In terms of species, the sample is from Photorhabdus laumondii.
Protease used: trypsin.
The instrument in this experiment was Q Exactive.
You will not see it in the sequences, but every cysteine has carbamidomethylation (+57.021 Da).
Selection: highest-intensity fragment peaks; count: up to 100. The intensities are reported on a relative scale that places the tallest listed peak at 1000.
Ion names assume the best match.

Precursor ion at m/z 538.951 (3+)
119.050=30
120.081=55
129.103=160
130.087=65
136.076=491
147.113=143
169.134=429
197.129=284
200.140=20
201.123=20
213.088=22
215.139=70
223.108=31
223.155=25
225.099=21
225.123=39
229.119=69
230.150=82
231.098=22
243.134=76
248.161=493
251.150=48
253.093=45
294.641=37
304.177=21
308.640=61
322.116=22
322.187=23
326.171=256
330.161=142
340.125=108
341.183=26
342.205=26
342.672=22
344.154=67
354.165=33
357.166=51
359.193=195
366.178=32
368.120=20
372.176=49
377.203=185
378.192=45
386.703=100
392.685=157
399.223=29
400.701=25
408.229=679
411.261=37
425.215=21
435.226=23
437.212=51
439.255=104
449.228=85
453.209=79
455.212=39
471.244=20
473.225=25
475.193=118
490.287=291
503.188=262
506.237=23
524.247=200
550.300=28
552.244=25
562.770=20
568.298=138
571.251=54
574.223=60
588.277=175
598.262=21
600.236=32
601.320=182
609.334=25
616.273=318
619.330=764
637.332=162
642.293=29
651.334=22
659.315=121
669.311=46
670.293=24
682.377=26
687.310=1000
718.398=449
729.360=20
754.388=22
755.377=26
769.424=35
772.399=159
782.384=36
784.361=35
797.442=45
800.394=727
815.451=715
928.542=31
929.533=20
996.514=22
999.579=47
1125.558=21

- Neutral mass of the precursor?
  Neutral mass = 3 × (m/z − 1.00728) = 1613.831 Da.

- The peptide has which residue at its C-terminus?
  K, that is, lysine.

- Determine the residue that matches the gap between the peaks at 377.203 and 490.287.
  The observed gap, 113.084, agrees with the residue mass of leucine or isoleucine (L/I), 113.084.

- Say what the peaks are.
  147.113 is y_1, 248.161 is y_2, 377.203 is y_3, 490.287 is y_4, 619.330 is y_5, 718.398 is y_6, 815.451 is y_7, 408.229 is y_7^2+, 928.542 is y_8, 999.579 is y_9, 503.188 is b_4, 616.273 is b_5, 308.640 is b_5^2+, 687.310 is b_6, 800.394 is b_7, 400.701 is b_7^2+, 449.228 is b_8^2+, 996.514 is b_9, 1125.558 is b_10, 129.103 is y_1-18, 130.087 is y_1-17, 230.150 is y_2-18, 359.193 is y_3-18, 601.320 is y_5-18, 797.442 is y_7-18, 399.223 is y_7-18^2+, 598.262 is b_5-18, 782.384 is b_7-18, 223.108 is a_2, 475.193 is a_4, 588.277 is a_5, 659.315 is a_6, 772.399 is a_7, 169.134 is int(PV-28), 197.129 is int(PV), 201.123 is int(VE-28), 213.088 is int(ET-18), 215.139 is int(EI-28), 223.155 is int(HI-28), 225.099 is int(DH-28), 225.123 is int(EI-18), 229.119 is int(VE), 231.098 is int(ET), 243.134 is int(EI), 251.150 is int(HI), 253.093 is int(DH), 322.116 is int(SDH-18), 322.187 is int(HIA), 326.171 is int(PVE), 340.125 is int(SDH), 342.205 is int(VEI), 354.165 is int(EIE-18), 366.178 is int(DHI), 372.176 is int(EIE), 437.212 is int(DHIA), 439.255 is int(LPVE), 453.209 is int(SDHI), 471.244 is int(VEIE), 473.225 is int(EIET), 568.298 is int(PVEIE), 136.076 is imm Y, 929.533 is y_8 isotope

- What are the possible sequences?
  1) YSDHIALPVEIETK (firm)

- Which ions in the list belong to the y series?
  y1, y2, y3, y4, y5, y6, y7, y8 and y9.

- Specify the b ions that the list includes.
  b4, b5, b6, b7, b8, b9 and b10.

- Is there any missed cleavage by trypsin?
  No missed cleavages.

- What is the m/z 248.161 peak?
  The ion observed at m/z 248.161 is y_2. It represents the last 2 residues (TK), charge 1+.